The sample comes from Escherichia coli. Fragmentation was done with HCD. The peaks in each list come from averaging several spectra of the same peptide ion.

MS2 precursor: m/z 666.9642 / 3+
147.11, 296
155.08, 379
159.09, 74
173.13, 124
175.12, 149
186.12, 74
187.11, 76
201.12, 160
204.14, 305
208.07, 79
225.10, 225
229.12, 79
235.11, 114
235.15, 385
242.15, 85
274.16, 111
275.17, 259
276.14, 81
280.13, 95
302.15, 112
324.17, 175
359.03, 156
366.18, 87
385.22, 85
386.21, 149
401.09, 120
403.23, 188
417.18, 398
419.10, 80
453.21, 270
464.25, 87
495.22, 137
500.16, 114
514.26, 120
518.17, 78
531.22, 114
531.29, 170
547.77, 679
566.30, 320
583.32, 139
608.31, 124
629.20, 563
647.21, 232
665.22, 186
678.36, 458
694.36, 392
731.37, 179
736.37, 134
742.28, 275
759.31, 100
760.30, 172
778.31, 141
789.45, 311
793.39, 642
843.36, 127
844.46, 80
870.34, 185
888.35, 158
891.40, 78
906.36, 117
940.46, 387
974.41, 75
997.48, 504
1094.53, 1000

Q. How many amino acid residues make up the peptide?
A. It has 17 residues.

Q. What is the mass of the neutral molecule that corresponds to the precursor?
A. (m/z − 1.00728) × 3 = 1997.871 Da.

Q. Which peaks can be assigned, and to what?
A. 147.11 y1, 204.14 y2, 275.17 y3, 403.23 y4, 531.29 y5, 678.36 y6, 793.39 y7, 940.46 y8, 997.48 y9, 1094.53 y10, 547.77 y10^2, 186.12 y2-H2O, 187.11 y2-NH3, 385.22 y4-H2O, 386.21 y4-NH3, 514.26 y5-NH3, 155.08 internal PG, 201.12 internal VE-CO, 229.12 internal VE, 242.15 internal LQ, 276.14 internal FQ, 302.15 internal PGF, 366.18 internal HVE, 417.18 internal PGFD

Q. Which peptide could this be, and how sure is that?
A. MS[Phospho]HVELQPGFDFQQAGK
Estimated probability: 99%

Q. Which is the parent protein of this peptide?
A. Arabinose 5-phosphate isomerase KdsD (kdsD, P45395), residues 1 to 17.

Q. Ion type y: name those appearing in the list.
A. y1, y2, y3, y4, y5, y6, y7, y8, y9 and y10.